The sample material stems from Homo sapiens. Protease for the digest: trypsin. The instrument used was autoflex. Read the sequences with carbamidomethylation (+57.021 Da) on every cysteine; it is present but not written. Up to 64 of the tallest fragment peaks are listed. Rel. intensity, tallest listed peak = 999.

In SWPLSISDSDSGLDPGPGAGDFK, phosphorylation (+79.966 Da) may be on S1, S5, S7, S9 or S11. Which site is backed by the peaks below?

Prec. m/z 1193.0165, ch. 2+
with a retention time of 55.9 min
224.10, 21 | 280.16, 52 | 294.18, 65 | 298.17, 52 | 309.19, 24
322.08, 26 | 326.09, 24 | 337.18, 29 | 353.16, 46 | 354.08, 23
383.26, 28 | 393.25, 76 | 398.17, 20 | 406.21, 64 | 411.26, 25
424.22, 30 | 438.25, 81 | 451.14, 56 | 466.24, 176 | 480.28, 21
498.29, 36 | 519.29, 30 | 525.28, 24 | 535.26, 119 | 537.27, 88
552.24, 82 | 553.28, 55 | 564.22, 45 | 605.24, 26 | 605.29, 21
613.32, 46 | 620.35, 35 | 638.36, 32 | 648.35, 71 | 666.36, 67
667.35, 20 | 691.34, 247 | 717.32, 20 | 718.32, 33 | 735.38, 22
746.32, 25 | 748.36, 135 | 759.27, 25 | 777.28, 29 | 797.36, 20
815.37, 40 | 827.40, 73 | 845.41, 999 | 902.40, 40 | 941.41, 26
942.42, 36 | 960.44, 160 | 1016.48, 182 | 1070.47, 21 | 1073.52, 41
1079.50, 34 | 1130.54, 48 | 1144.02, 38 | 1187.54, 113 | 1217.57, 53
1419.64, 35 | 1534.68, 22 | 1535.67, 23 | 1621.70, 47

Agreement with b3+ at 451.14, b4+ at 564.22 and y21++ at 1016.48 is found for S1 but not for S5. S1 fits b3+ at 451.14, y21++ at 1016.48 and y17+ at 1621.70; the alternative, S7, fails to. S1 accounts for b3+ at 451.14, y21++ at 1016.48 and y17+ at 1621.70, which S9 cannot do. The residue carrying it is S1: S(+79.97)WPLSISDSDSGLDPGPGAGDFK.

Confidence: 99%
Matched peaks: 845.41 [y9+], 691.34 [y7+], 1016.48 [y21++], 466.24 [y4+], 960.44 [y10+], 748.36 [y8+], 537.27 [y5+], 827.40 [y9-H2O+], 666.36 [b6-H3PO4+], 294.18 [y2+], 451.14 [b3+], 553.28 [b5-H3PO4+], 1217.57 [y13+], 1130.54 [y12+], 1621.70 [y17+], 353.16 [b3-H3PO4+], 613.32 [int PLSISD], 564.22 [b4+], 1073.52 [y11+], 902.40 [y19-H2O++], 1144.02 [prec-H3PO4++], 942.42 [y10-H2O+], 498.29 [int PLSIS], 1419.64 [y15+], 746.32 [b6-H2O+], 326.09 [a2+], 1535.67 [y16+ iso1], 354.08 [b2+], 1534.68 [y16+], 1070.47 [b10-H3PO4+], 398.17 [int PGAGD]